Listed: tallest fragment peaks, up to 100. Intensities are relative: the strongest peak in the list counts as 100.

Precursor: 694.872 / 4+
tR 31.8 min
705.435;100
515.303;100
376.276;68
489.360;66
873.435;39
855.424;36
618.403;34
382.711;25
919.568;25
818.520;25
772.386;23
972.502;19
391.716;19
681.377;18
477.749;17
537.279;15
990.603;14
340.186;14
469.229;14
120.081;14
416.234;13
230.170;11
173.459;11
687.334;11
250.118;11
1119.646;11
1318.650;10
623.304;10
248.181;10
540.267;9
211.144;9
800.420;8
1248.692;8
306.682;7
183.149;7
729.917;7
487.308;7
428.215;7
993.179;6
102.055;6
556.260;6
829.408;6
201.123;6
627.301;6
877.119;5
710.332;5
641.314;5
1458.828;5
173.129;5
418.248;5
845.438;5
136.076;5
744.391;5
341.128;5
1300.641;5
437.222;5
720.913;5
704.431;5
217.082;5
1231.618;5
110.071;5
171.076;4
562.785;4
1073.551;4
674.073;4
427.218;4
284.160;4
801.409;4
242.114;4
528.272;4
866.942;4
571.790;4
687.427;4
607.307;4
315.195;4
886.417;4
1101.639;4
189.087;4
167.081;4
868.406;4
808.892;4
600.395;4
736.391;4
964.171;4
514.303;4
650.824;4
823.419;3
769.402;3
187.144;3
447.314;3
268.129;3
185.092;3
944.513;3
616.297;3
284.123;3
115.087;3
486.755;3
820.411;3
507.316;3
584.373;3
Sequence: [TMT6plex]-GEVPC[Carbamidomethyl]TVTSASPLEEATLSELK[TMT6plex]
Confidence in the match: 99%
Other candidates: none
Chemical formula: C114[13C]8H204N26[15N]2O42S
Theoretical neutral mass: 2775.4618 Da
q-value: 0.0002
Source protein: ATP synthase peripheral stalk subunit OSCP, mitochondrial (ATP5PO, P48047)
Fragment ions: 376.28 -> y1, 489.36 -> y2, 618.40 -> y3, 705.44 -> y4, 818.52 -> y5, 919.57 -> y6, 990.60 -> y7, 1119.65 -> y8, 1248.69 -> y9, 1458.83 -> y11, 729.92 -> y11++, 416.23 -> b2, 515.30 -> b3, 772.39 -> b5, 873.44 -> b6, 972.50 -> b7, 1073.55 -> b8, 1231.62 -> b10, 1318.65 -> b11, 600.40 -> y3-H2O, 687.43 -> y4-H2O, 1101.64 -> y8-H2O, 720.91 -> y11-H2O++, 855.42 -> b6-H2O, 1300.64 -> b11-H2O, 487.31 -> a3, 744.39 -> a5, 845.44 -> a6, 944.51 -> a7, 167.08 -> internal SP-H2O, 171.08 -> internal TS-H2O, 173.13 -> internal TV-CO, 183.15 -> internal PL-CO, 185.09 -> internal SP, 189.09 -> internal TS, 201.12 -> internal TV, 211.14 -> internal PL, 217.08 -> internal SE, 340.19 -> internal PLE, 427.22 -> internal SPLE, 469.23 -> internal PLEE, 540.27 -> internal PLEEA, 641.31 -> internal PLEEAT, 102.06 -> imm E, 230.17 -> intact tag

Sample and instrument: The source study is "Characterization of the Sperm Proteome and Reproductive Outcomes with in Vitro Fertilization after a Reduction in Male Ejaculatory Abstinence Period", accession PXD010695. Organism(s): Homo sapiens. Conditions of this sample: material: sperm from semen; clinical group: normal. The peptides come from proteins digested with trypsin. The spectra come from Orbitrap Fusion, and fragmentation was by HCD.